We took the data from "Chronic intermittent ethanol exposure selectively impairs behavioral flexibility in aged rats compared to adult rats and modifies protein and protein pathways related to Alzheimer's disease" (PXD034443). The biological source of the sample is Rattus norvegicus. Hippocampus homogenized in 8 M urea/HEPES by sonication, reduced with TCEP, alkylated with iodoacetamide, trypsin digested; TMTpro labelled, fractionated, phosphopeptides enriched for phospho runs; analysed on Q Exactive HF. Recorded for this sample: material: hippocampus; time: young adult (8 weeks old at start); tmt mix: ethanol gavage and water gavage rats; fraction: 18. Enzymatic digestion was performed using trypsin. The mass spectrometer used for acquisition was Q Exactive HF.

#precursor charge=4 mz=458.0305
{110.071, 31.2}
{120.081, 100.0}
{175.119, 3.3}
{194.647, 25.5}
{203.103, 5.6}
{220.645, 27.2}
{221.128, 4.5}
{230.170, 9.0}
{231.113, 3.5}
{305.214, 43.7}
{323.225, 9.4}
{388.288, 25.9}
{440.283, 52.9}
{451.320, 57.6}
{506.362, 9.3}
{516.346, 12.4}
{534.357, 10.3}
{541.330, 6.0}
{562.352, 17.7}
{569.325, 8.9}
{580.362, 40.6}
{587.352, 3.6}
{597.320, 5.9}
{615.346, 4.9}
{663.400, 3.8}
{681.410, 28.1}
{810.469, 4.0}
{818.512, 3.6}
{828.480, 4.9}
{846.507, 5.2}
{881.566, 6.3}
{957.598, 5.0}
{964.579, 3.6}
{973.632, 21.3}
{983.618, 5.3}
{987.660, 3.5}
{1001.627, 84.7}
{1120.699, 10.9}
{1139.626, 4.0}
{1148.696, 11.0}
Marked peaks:
y1 +K[+304.2071]	451.32
y2 +E	580.36
y3 +T	681.41
y4 +F	828.48
b3 +[+304.2071]-K[+304.2071]TY	1001.63
b4 +F	1148.70
y2-H2O	562.35
y3-H2O	663.40
y4-H2O	810.47
b3-H2O	983.62
a3	973.63
a4	1120.70
imm(F)	120.08
tag ion	305.21
Best candidate: [+304.2071]-K[+304.2071]TYFTEK[+304.2071], 99%
Modifications: a TMTpro tag on the N-terminus, a TMTpro tag on K1 and a TMTpro tag on K7 | Calculated monoisotopic mass: 1828.0916 Da | Explained intensity: 60% | Cleavages seen: 4 of 6 | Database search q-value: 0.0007 | Protein's organism: Rattus norvegicus | Measured neutral mass: 1828.093 Da